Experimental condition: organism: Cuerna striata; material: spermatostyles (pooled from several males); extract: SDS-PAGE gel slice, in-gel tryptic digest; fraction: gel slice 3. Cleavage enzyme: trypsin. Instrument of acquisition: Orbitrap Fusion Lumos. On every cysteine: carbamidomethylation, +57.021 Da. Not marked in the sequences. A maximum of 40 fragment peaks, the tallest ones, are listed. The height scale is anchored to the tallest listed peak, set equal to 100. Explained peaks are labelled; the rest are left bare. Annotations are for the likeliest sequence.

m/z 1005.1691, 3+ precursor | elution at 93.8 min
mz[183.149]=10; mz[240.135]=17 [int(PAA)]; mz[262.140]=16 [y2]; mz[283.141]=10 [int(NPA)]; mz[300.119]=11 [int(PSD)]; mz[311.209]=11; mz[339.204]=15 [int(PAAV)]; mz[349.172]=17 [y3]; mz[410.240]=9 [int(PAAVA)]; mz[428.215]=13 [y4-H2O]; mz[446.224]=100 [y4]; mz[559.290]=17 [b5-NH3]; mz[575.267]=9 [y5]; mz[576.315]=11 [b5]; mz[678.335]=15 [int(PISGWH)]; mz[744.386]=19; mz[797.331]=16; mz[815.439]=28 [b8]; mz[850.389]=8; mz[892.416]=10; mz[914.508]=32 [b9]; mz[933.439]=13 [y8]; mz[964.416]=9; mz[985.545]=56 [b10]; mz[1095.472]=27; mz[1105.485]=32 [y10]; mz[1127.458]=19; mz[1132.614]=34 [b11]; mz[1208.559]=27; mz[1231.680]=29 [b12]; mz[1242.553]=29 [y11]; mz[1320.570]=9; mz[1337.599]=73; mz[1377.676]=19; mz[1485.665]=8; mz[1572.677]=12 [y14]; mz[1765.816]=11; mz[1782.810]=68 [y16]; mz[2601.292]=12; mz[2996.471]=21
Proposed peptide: KIGYNPAAVAFVPISGWHGDNMLEPSDK (prob. 0.99)
Mods: none
Elemental formula: C137H205N35O40S
Error: +1.7 ppm
Matched intensity: 66%
Backbone bonds with an ion: 14 of 27
Observed mass: 3012.485 Da